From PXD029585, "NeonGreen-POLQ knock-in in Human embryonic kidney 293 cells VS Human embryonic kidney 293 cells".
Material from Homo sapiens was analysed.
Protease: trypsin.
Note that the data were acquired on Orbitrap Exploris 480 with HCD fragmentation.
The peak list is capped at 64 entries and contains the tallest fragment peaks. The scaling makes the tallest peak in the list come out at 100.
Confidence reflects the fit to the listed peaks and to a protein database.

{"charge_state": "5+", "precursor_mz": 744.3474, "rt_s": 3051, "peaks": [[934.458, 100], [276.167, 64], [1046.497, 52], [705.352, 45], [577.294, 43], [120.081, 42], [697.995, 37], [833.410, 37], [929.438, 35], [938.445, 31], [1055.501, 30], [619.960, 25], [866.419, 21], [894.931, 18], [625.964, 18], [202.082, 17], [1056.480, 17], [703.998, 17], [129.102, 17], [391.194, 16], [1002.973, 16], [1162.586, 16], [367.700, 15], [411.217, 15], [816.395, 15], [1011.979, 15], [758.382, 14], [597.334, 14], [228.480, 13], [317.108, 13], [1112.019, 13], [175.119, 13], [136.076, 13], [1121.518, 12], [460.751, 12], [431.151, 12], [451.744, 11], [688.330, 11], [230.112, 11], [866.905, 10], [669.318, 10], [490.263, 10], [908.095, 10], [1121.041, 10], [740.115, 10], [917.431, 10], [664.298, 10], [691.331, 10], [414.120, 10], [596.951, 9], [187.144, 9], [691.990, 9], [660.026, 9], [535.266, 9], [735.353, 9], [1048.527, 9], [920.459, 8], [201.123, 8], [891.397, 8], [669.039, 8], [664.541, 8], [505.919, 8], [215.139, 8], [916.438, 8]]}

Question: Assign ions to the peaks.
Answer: 175.119: y1, 276.167: y2, 391.194: y3, 490.263: y4, 577.294: y5, 705.352: y6, 833.410: y7, 934.458: y8, 597.334: b5, 367.700: b6++, 411.217: b7++, 460.751: b8++, 758.382: b13++, 505.919: b13+++, 866.419: b15++, 894.931: b16++, 596.951: b16+++, 938.445: b17++, 625.964: b17+++, 1011.979: b18++, 1055.501: b19++, 703.998: b19+++, 688.330: y6-NH3, 916.438: y8-H2O, 917.431: y8-NH3, 451.744: b8-H2O++, 929.438: b17-H2O++, 1002.973: b18-H2O++, 1046.497: b19-H2O++, 1112.019: b20-H2O++, 187.144: IT-CO internal, 202.082: NS internal, 215.139: IT internal, 230.112: TQ internal, 317.108: SND internal, 431.151: NSND internal, 120.081: immonium F

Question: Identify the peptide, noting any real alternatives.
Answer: RIPTEHSVLESHESEGSFSMNSNDITQQSVDTR (confidence 99%)

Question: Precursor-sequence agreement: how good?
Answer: The theoretical value, m/z 744.3467, yields a relative error of +0.9 ppm.

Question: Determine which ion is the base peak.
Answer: At m/z 934.458: y8, corresponding to the last 8 residues (TQQSVDTR), charge 1+.

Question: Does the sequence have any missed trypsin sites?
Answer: Yes, 1; the enzyme did not cut after R1.